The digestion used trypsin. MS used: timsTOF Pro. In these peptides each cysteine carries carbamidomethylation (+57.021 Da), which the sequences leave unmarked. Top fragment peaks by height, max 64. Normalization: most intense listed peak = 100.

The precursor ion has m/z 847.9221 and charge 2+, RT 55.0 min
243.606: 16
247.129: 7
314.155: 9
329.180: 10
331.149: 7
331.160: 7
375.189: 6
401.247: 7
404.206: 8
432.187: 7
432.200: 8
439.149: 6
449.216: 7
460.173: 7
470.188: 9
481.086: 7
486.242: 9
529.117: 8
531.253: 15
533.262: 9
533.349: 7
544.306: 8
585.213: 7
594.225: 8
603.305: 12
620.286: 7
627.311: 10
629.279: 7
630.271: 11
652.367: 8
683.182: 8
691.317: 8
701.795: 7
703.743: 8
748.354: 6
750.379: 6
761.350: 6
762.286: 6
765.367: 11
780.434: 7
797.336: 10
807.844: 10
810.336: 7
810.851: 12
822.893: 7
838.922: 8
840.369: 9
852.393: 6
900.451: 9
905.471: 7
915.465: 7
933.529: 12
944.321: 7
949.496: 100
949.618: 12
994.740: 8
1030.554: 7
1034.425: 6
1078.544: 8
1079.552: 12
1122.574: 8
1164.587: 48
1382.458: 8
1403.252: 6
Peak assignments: 949.496 y9; 1164.587 y11; 531.253 b5; 838.922 prec-H2O(2+); 652.367 y6; 432.187 b4
Peptide matches:
  TGCLVSQPAEFTVSAK: 0.90
Molecular formula: C73H119N19O25S | Monoisotopic mass: 1693.8345 Da | Precursor mass error: -2.9 ppm | Backbone bonds with an ion: 4 of 15 | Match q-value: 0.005 | From protein: Filamin B (flnbl, A0A8D0DGS8) | Measured neutral mass: 1693.830 Da | Order not fixed by the main ion series: T1-L4, S6-Q7, P8-E10, F11-K16